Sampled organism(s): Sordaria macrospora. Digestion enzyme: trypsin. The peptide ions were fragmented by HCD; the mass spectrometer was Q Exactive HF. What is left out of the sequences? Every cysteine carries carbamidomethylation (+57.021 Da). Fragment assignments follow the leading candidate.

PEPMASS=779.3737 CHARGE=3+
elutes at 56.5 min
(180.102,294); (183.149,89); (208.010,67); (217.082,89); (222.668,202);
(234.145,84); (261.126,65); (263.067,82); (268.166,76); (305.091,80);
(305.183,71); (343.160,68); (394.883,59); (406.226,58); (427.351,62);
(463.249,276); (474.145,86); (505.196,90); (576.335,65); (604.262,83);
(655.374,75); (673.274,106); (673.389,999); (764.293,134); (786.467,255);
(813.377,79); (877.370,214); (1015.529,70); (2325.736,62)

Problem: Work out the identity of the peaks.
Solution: 217.082 internal-TD, 234.145 y2, 261.126 b2, 263.067 internal-M(ox)D, 268.166 internal-PIG, 305.183 y3, 343.160 internal-NDL, 406.226 y4, 463.249 y5, 474.145 internal-DEND, 505.196 b4, 576.335 y6, 604.262 b5, 655.374 y7-H2O, 673.389 y7, 764.293 b6, 786.467 y8, 813.377 b7-CH4SO, 877.370 b7, 1015.529 y10

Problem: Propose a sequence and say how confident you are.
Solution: LM(ox)DEVCIVTDENDLPIGTASK
Confidence in the match: 99%